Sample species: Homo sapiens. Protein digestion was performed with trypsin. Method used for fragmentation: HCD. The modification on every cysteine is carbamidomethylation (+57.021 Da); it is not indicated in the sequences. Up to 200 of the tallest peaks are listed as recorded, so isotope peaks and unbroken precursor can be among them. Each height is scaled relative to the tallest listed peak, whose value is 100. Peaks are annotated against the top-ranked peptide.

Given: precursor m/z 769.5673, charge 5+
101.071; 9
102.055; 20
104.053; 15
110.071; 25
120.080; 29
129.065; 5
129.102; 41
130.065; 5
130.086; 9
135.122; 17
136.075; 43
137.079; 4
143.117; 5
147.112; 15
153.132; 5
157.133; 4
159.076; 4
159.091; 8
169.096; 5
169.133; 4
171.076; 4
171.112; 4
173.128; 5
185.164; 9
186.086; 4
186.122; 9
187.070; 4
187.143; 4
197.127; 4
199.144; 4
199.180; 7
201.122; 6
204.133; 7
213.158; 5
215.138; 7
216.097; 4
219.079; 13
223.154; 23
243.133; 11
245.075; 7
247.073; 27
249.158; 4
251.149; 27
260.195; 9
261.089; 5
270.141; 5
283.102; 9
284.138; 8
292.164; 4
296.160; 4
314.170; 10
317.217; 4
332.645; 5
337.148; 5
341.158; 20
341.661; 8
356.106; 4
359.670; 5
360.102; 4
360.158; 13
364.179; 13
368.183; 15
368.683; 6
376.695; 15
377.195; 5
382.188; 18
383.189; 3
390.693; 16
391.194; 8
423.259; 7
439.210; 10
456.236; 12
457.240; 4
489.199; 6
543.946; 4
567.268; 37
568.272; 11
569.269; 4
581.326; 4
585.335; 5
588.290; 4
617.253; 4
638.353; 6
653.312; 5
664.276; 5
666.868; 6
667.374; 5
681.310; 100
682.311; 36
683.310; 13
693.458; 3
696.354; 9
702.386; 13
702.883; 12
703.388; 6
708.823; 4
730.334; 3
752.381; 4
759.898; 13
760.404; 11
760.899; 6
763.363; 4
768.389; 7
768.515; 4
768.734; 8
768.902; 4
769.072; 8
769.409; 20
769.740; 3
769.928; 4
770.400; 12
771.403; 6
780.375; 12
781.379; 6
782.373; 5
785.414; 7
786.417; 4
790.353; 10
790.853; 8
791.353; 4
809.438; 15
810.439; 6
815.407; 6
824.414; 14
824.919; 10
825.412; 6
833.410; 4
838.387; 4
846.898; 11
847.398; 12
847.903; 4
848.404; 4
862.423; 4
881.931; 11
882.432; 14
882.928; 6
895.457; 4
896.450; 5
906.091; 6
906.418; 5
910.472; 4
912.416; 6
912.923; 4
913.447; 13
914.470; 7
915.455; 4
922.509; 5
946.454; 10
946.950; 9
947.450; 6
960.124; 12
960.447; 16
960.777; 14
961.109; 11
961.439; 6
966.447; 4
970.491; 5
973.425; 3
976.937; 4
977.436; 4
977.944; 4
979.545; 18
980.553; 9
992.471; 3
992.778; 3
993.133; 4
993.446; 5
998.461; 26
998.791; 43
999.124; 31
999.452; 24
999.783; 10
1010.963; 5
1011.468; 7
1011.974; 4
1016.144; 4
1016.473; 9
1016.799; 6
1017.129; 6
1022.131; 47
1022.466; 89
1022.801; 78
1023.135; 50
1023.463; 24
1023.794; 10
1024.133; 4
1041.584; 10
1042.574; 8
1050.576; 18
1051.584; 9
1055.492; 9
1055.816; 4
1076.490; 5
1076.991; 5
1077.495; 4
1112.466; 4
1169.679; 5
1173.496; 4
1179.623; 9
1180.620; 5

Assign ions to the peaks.
- 147.112: y1
- 260.195: y2
- 423.259: y3
- 638.353: y5
- 785.414: y6
- 585.335: y9++
- 666.868: y10++
- 702.386: y11++
- 759.898: y12++
- 824.414: y13++
- 881.931: y14++
- 588.290: y14+++
- 946.454: y15++
- 1010.963: y16++
- 1076.490: y17++
- 960.124: y22+++
- 998.461: y23+++
- 1022.131: y24+++
- 251.149: b2
- 382.188: b3
- 439.210: b4
- 567.268: b5
- 284.138: b5++
- 681.310: b6
- 341.158: b6++
- 780.375: b7
- 390.693: b7++
- 966.447: b9
- 708.823: b12++
- 790.353: b13++
- 846.898: b14++
- 912.416: b15++
- 976.937: b16++
- 129.102: y1-H2O
- 130.086: y1-NH3
- 895.457: y7-H2O
- 896.450: y7-NH3
- 815.407: y13-H2O++
- 364.179: b3-H2O
- 664.276: b6-NH3
- 332.645: b6-NH3++
- 833.410: b8-H2O
- 1112.466: b10-NH3
- 838.387: b14-NH3++
- 223.154: a2
- 653.312: a6
- 752.381: a7
- 143.117: VA-CO internal
- 159.076: AD-CO internal
- 171.112: VA internal
- 186.086: GQ internal
- 187.070: AD internal
- 216.097: SQ internal
- 245.075: ED internal
- 261.089: ME internal
- 292.164: YK internal
- 360.102: DED internal
- 101.071: immonium Q
- 102.055: immonium E
- 104.053: immonium M
- 110.071: immonium H
- 120.080: immonium F
- 136.075: immonium Y
- 137.079: immonium Y 13C
- 341.661: b6++ 13C
- 383.189: b3 13C
- 391.194: b7++ 13C
- 568.272: b5 13C
- 667.374: y10++ 13C
- 682.311: b6 13C
- 683.310: b6 13C2
- 702.883: y11++ 13C
- 703.388: y11++ 13C2
- 760.404: y12++ 13C
- 760.899: y12++ 13C2
- 781.379: b7 13C
- 786.417: y6 13C
- 790.853: b13++ 13C
- 791.353: b13++ 13C2
- 824.919: y13++ 13C
- 847.398: b14++ 13C
- 847.903: b14++ 13C2
- 848.404: b14++ 13C3
- 882.432: y14++ 13C
- 882.928: y14++ 13C2
- 912.923: b15++ 13C
- 946.950: y15++ 13C
- 947.450: y15++ 13C2
- 977.436: b16++ 13C
- 977.944: b16++ 13C2
- 998.791: y23+++ 13C
- 999.124: y23+++ 13C2
- 999.452: y23+++ 13C3
- 1011.468: y16++ 13C
- 1011.974: y16++ 13C2
- 1022.466: y24+++ 13C
- 1022.801: y24+++ 13C2
- 1023.135: y24+++ 13C3
- 1076.991: y17++ 13C
- 1077.495: y17++ 13C2

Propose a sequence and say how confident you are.
- HIMGQNVADYMRYLMEEDEDAYKKQFSQYIK | fairly high

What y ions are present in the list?
y1, y2, y3, y5, y6, y9, y10, y11, y12, y13, y14, y15, y16, y17, y22, y23 and y24.

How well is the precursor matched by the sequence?
m/z calculated: 769.5621. Resulting error: +6.7 ppm.

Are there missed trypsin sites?
3 missed: after R12, K23 and K24.